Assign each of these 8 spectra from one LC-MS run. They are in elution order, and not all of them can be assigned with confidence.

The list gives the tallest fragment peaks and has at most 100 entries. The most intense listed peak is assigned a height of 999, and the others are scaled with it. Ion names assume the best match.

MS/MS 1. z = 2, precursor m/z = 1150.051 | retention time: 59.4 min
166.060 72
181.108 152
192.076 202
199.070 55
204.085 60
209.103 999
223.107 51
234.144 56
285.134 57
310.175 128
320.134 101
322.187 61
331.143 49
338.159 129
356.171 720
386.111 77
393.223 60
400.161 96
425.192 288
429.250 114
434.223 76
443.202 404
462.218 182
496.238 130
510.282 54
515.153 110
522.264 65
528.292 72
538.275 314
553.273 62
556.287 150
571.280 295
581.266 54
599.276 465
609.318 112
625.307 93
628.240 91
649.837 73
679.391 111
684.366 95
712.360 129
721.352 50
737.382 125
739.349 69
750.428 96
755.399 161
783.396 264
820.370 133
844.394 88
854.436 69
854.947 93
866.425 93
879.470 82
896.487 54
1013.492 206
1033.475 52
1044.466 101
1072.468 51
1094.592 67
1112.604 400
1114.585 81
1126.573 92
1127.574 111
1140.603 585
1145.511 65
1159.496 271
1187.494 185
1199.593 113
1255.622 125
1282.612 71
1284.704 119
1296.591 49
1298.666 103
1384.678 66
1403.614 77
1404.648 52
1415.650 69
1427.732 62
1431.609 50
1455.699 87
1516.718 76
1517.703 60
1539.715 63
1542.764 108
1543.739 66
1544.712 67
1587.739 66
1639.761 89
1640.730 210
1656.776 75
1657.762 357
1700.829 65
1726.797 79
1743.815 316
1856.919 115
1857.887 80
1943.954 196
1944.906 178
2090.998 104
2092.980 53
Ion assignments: nothing assigned
Proposed peptide: no confident match
Neutral mass: 2298.087 Da

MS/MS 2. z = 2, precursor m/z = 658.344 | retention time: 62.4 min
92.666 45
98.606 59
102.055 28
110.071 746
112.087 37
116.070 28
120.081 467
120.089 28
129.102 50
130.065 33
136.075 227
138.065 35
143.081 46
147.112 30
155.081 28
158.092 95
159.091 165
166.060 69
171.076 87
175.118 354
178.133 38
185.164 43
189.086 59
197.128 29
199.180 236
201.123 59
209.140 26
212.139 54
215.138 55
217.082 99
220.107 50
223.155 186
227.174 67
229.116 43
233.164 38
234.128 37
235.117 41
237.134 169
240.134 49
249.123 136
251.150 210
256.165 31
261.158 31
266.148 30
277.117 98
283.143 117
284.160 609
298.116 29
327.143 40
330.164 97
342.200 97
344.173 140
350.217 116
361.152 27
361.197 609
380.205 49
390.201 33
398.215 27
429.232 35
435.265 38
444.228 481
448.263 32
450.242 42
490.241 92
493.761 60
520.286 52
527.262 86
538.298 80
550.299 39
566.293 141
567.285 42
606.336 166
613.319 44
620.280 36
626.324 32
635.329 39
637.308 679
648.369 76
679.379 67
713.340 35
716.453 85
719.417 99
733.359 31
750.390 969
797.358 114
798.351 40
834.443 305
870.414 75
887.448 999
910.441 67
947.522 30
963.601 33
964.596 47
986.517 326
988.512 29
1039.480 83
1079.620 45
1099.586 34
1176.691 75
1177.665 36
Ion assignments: 102.055 immonium E, 110.071 immonium H, 112.087 immonium R-NH3, 120.081 immonium F, 158.092 y1-NH3, 159.091 immonium W, 175.118 y1, 189.086 a2, 201.123 S(+27.99)I-CO internal, 209.140 VH-CO internal, 217.082 b2, 223.155 HL-CO internal, 229.116 S(+27.99)I internal, 233.164 LF-CO internal, 237.134 VH internal, 249.123 FE-CO internal, 251.150 HL internal, 261.158 LF internal, 277.117 FE internal, 330.164 b3, 344.173 y2-NH3, 350.217 IVH internal, 361.197 y2, 390.201 LFE internal, 398.215 HLF internal, 429.232 b4, 444.228 y6++, 490.241 y3, 493.761 y7++, 527.262 HLFE internal, 538.298 a5, 550.299 y8++, 566.293 b5, 620.280 y4-NH3, 637.308 y4, 679.379 b6, 733.359 y5-NH3, 750.390 y5, 870.414 y6-NH3, 887.448 y6, 986.517 y7
Proposed peptide: TS(+27.99)IVHLFEWR (45%); else (+27.99)-TSIVHLFEWR (35%); else T(+27.99)SIVHLFEWR (15%)
The doubt is over which residue is modified.
Neutral mass: 1314.673 Da

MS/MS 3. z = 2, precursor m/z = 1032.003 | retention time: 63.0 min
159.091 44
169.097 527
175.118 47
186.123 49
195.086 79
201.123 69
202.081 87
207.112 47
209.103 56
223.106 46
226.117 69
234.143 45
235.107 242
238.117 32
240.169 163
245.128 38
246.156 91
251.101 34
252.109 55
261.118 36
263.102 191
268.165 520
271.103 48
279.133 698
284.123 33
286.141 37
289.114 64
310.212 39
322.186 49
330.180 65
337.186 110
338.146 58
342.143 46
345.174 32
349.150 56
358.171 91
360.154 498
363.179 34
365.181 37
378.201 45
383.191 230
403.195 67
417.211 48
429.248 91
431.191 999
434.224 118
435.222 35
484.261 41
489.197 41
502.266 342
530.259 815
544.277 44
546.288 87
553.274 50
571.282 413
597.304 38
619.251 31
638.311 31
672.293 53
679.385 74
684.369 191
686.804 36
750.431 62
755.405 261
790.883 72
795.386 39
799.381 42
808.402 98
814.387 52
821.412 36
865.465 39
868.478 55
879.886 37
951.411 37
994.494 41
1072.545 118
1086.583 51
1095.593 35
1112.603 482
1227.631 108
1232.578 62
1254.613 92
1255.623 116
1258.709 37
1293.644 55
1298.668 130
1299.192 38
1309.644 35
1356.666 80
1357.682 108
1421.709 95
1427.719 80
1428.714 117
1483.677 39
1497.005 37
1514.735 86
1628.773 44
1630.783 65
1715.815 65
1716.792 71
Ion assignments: 207.112 a2, 234.143 y2, 235.107 b2, 271.103 SNS-H2O internal, 289.114 SNS internal, 322.186 AIH internal, 330.180 b3-H2O, 338.146 HAE internal, 345.174 y3-H2O, 360.154 DPF internal, 417.211 b4-H2O, 429.248 PFIA internal, 434.224 y4, 435.222 b4, 489.197 EDPF internal, 553.274 y5-H2O, 571.282 y5, 679.385 PFIAIH internal, 684.369 y6, 755.405 y7, 868.478 y8, 951.411 b9, 1095.593 y10-NH3, 1112.603 y10, 1227.631 y11, 1356.666 y12, 1427.719 y13, 1428.714 y13 iso1, 1514.735 y14, 1628.773 y15, 1715.815 y16
Proposed peptide: FSISNSAEDPFIAIHAESK (99%)
Neutral mass: 2061.991 Da

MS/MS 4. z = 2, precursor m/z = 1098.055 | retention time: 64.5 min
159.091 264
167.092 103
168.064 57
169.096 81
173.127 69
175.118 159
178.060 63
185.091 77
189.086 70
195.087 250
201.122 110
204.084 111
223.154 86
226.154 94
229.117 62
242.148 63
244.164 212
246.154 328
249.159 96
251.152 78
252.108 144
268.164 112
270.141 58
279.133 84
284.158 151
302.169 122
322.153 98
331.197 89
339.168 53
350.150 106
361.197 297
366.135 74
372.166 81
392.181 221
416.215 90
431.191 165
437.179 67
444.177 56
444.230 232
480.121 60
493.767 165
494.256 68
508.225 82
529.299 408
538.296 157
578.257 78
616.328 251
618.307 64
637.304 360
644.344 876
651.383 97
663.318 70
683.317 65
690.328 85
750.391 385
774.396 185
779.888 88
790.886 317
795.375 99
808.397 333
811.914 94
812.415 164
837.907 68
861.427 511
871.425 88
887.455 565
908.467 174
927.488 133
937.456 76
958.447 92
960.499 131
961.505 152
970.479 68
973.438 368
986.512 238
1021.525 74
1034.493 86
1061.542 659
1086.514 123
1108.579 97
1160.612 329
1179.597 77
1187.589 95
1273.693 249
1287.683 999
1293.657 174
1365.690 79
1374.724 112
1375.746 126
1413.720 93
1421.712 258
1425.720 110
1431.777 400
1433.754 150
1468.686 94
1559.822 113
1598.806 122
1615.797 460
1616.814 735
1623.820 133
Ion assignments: nothing assigned
Proposed peptide: not identified
Neutral mass: 2194.095 Da

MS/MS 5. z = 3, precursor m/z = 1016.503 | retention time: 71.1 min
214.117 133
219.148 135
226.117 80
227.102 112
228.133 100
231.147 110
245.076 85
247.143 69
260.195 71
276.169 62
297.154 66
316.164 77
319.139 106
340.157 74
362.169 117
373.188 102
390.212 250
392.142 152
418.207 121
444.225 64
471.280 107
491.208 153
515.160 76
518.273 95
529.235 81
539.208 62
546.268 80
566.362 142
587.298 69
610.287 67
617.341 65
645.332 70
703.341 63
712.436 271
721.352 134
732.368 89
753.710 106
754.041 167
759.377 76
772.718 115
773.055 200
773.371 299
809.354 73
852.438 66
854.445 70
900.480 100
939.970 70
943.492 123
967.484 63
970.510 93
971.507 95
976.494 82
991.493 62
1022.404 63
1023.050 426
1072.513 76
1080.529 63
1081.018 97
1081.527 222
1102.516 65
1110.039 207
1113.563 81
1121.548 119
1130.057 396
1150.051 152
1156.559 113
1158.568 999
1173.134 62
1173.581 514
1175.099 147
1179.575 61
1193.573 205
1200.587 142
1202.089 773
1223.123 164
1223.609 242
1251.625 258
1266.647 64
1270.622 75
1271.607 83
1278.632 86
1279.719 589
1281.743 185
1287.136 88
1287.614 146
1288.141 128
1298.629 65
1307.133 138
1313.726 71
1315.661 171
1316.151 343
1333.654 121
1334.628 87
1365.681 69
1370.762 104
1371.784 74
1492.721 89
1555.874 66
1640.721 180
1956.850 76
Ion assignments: 214.117 GGV internal, 319.139 b4, 390.212 a5, 418.207 b5, 518.273 a6, 529.235 b6-NH3, 546.268 b6, 587.298 y8++, 617.341 a7, 645.332 b7, 732.368 b8, 773.371 y5, 939.970 y14++, 1110.039 y17++, 1150.051 y18-NH3++, 1156.559 y8-NH3, 1158.568 y18++, 1173.581 y8, 1193.573 y19-NH3++, 1202.089 y19++, 1251.625 y20++, 1270.622 y9-NH3, 1287.614 y9, 1307.133 y21-NH3++, 1315.661 y21++, 1316.151 y21++ iso1
Proposed peptide: GFGGVQVSPPNENVAIH(+57.02)NPFRPWWER (30%); else GFGGVQVSPPNE(+57.02)NVAIHNPFRPWWER (10%)
The doubt is over which residue is modified.
Neutral mass: 3046.487 Da

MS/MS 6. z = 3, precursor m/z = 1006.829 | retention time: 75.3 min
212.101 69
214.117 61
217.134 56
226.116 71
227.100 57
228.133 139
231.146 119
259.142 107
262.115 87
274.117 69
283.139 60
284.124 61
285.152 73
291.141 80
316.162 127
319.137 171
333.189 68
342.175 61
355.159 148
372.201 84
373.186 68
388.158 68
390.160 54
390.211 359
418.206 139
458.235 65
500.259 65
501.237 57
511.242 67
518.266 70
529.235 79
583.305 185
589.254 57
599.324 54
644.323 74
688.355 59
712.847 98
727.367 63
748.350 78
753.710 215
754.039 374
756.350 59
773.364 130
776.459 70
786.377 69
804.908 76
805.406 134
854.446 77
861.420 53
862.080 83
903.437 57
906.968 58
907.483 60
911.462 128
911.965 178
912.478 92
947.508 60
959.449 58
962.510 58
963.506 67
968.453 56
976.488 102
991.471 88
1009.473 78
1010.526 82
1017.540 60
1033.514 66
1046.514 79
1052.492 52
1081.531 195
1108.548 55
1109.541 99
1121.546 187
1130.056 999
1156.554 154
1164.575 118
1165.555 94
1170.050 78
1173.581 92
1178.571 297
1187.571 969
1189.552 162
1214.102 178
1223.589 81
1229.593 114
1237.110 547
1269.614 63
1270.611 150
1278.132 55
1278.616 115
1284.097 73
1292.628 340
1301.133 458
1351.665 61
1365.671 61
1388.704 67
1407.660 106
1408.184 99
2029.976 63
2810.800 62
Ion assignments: 212.101 PN internal, 214.117 NV internal, 228.133 VQ internal, 262.115 b3, 285.152 GVQ internal, 291.141 a4, 319.137 b4, 342.175 GGVQ internal, 390.211 a5, 418.206 b5, 529.235 b6-NH3, 644.323 y9++, 712.847 y10++, 773.364 y5, 804.908 y12++, 805.406 y12++ iso1, 854.446 y13++, 911.462 y14++, 911.965 y14++ iso1, 1081.531 y17++, 1121.546 y18-NH3++, 1130.056 y18++, 1156.554 y8-NH3, 1173.581 y8, 1178.571 y19-H2O++, 1187.571 y19++, 1237.110 y20++, 1269.614 y9-H2O, 1270.611 y9-NH3, 1292.628 y21-NH3++, 1301.133 y21++, 1407.660 y10-NH3
Proposed peptide: GFGGVQVS(+27.99)PPNENVAIHNPFRPWWER (90%)
Neutral mass: 3017.465 Da

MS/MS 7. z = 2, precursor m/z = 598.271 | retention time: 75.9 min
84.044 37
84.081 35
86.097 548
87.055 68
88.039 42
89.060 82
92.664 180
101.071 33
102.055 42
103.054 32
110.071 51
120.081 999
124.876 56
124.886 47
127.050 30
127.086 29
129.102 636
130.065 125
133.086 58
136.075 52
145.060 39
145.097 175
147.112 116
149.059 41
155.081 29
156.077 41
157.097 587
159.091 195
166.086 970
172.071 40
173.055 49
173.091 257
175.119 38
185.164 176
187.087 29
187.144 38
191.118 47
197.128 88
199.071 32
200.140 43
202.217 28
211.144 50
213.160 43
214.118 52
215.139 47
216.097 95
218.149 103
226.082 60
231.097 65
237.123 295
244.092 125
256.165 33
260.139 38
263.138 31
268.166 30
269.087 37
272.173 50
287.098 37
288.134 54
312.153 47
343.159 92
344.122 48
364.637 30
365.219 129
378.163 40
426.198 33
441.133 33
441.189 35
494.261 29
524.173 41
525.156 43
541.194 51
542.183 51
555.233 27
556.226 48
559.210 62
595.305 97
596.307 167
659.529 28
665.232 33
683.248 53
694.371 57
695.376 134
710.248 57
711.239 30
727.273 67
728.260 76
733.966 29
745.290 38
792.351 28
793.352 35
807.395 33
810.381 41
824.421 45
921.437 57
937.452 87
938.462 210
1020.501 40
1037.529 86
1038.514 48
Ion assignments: 86.097 immonium L/I, 87.055 immonium N, 88.039 a1, 120.081 immonium F, 145.060 a2, 159.091 immonium W, 166.086 y1, 173.055 b2, 237.123 y2, 269.087 b3-H2O, 287.098 b3, 344.122 b4, 441.133 b5-NH3, 541.194 b6-H2O, 542.183 b6-NH3, 559.210 b6, 727.273 b7-H2O, 728.260 b7-NH3, 745.290 b7
Proposed peptide: DGNGNTWLTAF (99%)
Protein match: Alpha-2-macroglobulin-like protein 1 (A2ML1, A8K2U0); Location: 1030-1040; Neutral mass: 1194.527 Da

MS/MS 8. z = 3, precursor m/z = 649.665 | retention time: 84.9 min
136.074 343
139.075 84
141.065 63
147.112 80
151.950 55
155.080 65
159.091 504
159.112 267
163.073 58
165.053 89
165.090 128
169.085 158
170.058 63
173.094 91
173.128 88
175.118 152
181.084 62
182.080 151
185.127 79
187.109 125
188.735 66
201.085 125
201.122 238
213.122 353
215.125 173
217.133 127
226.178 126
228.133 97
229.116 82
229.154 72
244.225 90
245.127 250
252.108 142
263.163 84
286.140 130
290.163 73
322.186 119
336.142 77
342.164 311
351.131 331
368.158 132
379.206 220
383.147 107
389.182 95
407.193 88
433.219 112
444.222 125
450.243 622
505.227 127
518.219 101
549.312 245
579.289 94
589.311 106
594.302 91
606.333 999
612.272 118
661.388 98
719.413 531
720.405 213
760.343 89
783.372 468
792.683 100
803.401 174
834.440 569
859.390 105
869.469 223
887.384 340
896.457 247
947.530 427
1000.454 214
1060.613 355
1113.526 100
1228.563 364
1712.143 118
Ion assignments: 136.074 immonium Y, 175.118 y1, 185.127 a2, 201.085 AE internal, 201.122 ID-CO internal, 213.122 b2, 228.133 GVA internal, 229.116 ID internal, 252.108 NH internal, 286.140 DIG internal, 322.186 y2, 342.164 b3, 379.206 y3, 383.147 MNH internal, 433.219 y4-NH3, 450.243 y4, 505.227 b4, 549.312 y5, 589.311 y6-NH3, 606.333 y6, 719.413 y7, 803.401 y14++, 834.440 y8, 947.530 y9, 1000.454 b8, 1060.613 y10, 1113.526 b9, 1228.563 b10
Proposed peptide: (+27.99)-IAEYMNHLIDIGVAGFR (85%)
Neutral mass: 1945.973 Da

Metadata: Derived from Homo sapiens. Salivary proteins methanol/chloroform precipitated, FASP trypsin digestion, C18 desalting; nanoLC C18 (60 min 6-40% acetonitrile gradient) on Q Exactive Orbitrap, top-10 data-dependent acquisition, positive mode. The sample: material: saliva. Protein digestion was performed with trypsin. The fragmentation method was HCD, and the measurements were made on Q Exactive.